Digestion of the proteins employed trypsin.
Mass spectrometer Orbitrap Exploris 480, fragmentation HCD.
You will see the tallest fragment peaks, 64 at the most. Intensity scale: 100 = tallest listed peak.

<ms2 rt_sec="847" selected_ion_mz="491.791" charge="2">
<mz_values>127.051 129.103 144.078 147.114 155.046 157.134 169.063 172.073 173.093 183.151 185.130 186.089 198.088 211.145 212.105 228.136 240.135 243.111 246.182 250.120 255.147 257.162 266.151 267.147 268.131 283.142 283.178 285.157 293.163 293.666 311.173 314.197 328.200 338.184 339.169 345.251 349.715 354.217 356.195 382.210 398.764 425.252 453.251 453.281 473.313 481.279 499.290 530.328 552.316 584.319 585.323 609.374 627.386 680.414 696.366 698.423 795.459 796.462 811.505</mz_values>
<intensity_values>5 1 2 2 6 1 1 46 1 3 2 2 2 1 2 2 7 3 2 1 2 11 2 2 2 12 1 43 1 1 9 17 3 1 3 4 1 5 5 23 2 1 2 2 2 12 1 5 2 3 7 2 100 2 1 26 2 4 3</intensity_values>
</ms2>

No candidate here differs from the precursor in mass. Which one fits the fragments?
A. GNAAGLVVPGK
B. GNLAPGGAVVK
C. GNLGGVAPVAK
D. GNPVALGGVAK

Answer: B
Number of matched b and y ions: 4 for A, 14 for B, 6 for C and 4 for D.

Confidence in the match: 99%
Interpreted peaks: [(129.103, "y1-H2O"), (144.078, "a2"), (147.114, "y1"), (155.046, "b2-NH3"), (157.134, "int(LA-CO)"), (172.073, "b2"), (185.130, "int(LA)"), (186.089, "int(GGA)"), (212.105, "int(PGG)"), (228.136, "int(NL)"), (246.182, "y2"), (257.162, "a3"), (267.147, "b3-H2O"), (268.131, "b3-NH3"), (283.142, "int(APGG)"), (285.157, "b3"), (314.197, "y7++"), (328.200, "a4"), (338.184, "b4-H2O"), (339.169, "b4-NH3"), (345.251, "y3"), (349.715, "y8++"), (356.195, "b4"), (382.210, "int(PGGAV)"), (425.252, "a5"), (453.251, "b5"), (473.313, "y5"), (481.279, "int(PGGAVV)"), (530.328, "y6"), (627.386, "y7"), (698.423, "y8"), (811.505, "y9")]